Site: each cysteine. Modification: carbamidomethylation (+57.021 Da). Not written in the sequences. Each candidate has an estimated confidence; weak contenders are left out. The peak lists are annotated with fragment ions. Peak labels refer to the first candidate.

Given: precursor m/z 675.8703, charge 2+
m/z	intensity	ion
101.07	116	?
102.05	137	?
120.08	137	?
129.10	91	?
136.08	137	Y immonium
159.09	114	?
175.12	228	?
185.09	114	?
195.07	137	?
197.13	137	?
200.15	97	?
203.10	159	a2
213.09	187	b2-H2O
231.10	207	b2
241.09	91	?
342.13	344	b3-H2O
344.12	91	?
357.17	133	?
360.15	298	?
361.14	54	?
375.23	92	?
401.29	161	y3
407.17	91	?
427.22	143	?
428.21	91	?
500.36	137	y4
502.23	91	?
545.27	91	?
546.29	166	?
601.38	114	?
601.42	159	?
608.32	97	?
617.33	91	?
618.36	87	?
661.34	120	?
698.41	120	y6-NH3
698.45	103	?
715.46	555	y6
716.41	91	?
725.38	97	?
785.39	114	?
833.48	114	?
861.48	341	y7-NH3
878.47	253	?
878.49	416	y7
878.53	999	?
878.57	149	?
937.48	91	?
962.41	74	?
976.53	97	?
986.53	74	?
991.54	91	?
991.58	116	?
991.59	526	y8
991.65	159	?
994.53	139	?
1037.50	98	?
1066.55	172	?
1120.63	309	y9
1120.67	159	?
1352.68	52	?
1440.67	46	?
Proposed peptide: ETEIYNTVLLR
P(correct): 0.99
Mods: none | Explained intensity: 35% | Cleavages seen: 6 of 10 | From protein: Activin receptor type-1-like (ACVRL1, P37023) | Location: 242-252 | Species: Homo sapiens | Residues the ladder does not order: E1-T2, N6-T7, L9-R11

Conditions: Sample from Homo sapiens. The protease here was trypsin. Measurements were performed with TripleTOF 5600 as the instrument.